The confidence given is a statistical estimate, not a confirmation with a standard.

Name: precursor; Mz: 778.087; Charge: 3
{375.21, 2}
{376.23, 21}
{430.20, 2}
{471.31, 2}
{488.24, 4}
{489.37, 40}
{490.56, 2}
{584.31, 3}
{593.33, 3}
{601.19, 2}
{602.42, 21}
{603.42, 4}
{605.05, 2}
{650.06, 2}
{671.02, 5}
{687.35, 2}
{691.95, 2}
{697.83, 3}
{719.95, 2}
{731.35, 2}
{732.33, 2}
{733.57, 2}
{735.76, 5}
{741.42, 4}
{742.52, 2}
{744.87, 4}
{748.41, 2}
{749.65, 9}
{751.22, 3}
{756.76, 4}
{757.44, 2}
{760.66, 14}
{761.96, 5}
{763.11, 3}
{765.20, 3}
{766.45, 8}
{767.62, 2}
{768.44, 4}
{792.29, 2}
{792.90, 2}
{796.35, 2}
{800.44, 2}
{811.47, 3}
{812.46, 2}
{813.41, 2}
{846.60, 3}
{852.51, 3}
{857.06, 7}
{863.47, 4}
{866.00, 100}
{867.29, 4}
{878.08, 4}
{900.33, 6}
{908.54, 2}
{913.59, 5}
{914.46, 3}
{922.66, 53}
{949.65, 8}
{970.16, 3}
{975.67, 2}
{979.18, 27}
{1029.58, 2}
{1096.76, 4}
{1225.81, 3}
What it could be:
1) [TMT6plex]-SIYGEK[Acetyl]FEDENFILK[TMT6plex] (99%)
Formula: C103[13C]8H168N20[15N]2O32
Monoisotopic mass: 2331.2404 Da
Matched intensity: 67%
Cleavages seen: 11 of 14
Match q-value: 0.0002
Precursor neutral mass: 2331.239 Da
Residues the ladder does not order: S1-I2, G4-K6
Matched peaks: 376.23 -> y1 | 430.20 -> b2 | 489.37 -> y2 | 490.56 -> y2 13C | 593.33 -> b3 | 602.42 -> y3 | 603.42 -> y3 13C | 671.02 -> b9(2+) | 749.65 -> y4 | 846.60 -> y5-NH3 | 863.47 -> y5 | 866.00 -> b12(2+) | 922.66 -> b13(2+) | 949.65 -> b6 | 979.18 -> b14(2+) | 1096.76 -> b7 | 1225.81 -> b8

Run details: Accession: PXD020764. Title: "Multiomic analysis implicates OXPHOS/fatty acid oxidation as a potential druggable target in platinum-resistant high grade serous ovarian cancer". The sample was prepared from Homo sapiens. Digest: trypsin. How were the spectra acquired? On Orbitrap Fusion, using CID. Fragment masses are of low resolution, good to about 0.5 m/z.